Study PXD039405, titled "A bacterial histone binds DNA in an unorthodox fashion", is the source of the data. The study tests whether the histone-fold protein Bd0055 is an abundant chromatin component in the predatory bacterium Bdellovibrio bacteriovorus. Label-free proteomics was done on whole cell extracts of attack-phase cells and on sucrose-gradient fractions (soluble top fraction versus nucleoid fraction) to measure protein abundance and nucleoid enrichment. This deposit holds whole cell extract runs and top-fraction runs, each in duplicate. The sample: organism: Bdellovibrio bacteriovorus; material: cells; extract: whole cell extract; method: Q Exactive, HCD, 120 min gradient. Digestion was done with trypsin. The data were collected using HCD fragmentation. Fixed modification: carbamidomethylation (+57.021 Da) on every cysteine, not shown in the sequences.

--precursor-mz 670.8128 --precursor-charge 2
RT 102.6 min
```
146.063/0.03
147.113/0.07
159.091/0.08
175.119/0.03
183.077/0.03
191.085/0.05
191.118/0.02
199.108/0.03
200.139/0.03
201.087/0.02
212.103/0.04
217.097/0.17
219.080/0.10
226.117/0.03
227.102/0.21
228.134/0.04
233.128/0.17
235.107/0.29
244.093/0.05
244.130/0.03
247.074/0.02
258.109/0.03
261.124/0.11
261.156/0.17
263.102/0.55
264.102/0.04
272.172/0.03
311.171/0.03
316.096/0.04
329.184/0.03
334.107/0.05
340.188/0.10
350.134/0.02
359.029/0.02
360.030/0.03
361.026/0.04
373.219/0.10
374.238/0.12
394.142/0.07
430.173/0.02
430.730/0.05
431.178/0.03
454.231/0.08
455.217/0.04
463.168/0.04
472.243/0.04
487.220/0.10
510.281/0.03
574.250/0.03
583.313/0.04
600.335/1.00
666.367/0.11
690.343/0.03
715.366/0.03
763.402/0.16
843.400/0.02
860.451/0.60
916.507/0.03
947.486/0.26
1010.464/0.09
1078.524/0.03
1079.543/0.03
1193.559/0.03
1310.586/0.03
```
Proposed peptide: FDMSPYPEINK (99%)
Molecular formula: C61H89N13O19S; Monoisotopic mass: 1339.6118 Da; Error: -0.6 ppm; Intensity explained: 77%; Backbone bonds with an ion: 9 of 10; Source protein: Gst protein (gst, Q6MHF5); Location: 174-184; Protein's organism: Bdellovibrio bacteriovorus; Measured neutral mass: 1339.611 Da
Labelled peaks:
600.34,y5
860.45,y7
263.10,b2
235.11,a2
947.49,y8
227.10,int(PE)
261.16,y2
233.13,int(PY-CO)
763.40,y6
374.24,y3
261.12,int(PY)
219.08,int(MS)
340.19,int(PEI)
487.22,int(PYPE)
454.23,int(PEIN)
394.14,b3
147.11,y1
334.11,int(DMS)
191.09,int(MS-CO)
430.73,y7^2
583.31,y5-NH3
316.10,int(DMS-H2O)
228.13,int(IN)
463.17,b4-H2O
1078.52,y9
200.14,int(IN-CO)
244.13,y2-NH3
199.11,int(PE-CO)
1193.56,y10
247.07,int(DM)